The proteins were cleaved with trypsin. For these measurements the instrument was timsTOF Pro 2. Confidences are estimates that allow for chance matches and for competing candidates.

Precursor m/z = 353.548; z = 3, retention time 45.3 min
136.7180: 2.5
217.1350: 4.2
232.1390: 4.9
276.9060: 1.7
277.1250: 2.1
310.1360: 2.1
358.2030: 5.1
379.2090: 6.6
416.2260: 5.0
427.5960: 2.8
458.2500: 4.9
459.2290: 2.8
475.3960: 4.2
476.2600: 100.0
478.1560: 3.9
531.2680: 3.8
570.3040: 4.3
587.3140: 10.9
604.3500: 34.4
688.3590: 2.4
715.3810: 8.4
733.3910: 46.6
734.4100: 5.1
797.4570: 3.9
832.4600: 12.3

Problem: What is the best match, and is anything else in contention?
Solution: IIVEKPFGR (secure)

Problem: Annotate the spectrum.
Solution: 232.14 (y2), 358.20 (y6-H2O++), 379.21 (y3), 458.25 (y4-H2O), 459.23 (y4-NH3), 476.26 (y4), 587.31 (y5-NH3), 604.35 (y5), 715.38 (y6-H2O), 733.39 (y6), 832.46 (y7)

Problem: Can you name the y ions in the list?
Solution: y2, y3, y4, y5, y6 and y7.